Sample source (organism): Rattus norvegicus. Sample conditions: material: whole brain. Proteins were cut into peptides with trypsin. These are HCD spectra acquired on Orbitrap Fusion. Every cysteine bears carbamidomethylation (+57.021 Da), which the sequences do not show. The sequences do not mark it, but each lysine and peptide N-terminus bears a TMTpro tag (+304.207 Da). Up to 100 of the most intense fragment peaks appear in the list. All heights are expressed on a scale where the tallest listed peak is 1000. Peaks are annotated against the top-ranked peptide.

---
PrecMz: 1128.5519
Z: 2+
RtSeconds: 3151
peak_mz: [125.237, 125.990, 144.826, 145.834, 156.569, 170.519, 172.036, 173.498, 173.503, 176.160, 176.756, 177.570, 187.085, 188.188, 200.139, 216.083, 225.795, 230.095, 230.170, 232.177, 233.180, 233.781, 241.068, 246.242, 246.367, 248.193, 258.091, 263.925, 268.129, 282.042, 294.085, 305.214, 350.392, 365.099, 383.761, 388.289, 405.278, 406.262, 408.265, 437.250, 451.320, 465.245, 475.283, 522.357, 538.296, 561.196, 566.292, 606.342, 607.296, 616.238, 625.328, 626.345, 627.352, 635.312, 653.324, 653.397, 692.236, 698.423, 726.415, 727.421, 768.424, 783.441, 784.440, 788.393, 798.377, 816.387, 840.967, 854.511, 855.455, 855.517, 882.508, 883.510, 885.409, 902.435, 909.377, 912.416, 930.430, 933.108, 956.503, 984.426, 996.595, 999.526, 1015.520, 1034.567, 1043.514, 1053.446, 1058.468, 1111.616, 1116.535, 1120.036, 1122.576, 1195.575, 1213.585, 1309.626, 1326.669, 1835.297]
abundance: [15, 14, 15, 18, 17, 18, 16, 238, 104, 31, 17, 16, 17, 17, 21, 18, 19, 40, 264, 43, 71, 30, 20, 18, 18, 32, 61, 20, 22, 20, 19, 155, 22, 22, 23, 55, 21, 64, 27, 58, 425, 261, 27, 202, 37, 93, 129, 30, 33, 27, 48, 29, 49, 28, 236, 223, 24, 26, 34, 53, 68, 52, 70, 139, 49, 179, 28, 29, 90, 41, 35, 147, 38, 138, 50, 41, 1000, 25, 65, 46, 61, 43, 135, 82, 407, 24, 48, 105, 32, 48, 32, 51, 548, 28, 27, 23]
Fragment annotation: 451.320 = y1, 522.357 = y2, 653.397 = y3, 768.424 = y4, 855.455 = y5, 956.503 = y6, 1116.535 = y7, 1213.585 = y8, 607.296 = y8(2+), 1326.669 = y9, 465.245 = b1, 566.292 = b2, 653.324 = b3, 816.387 = b4, 930.430 = b5, 1043.514 = b6, 1195.575 = y8-18, 635.312 = b3-18, 798.377 = b4-18, 912.416 = b5-18, 437.250 = a1, 538.296 = a2, 625.328 = a3, 788.393 = a4, 902.435 = a5, 1015.520 = a6, 1120.036 = prec-17(2+), 230.095 = internal-PC-28, 258.091 = internal-PC, 561.196 = internal-PCTSD, 692.236 = internal-PCTSDM, 305.214 = cleaved tag
Candidates:
* CTSYNIPCTSDMAK (prob. 99%)
Modifications: only the fixed ones; Formula: C82[13C]14H156N20[15N]4O31S3; Calculated mass: 2255.0882 Da; Mass error: +0.5 ppm; Share of listed intensity explained: 65%; Cleavages seen: 13 of 13; Precursor neutral mass: 2255.089 Da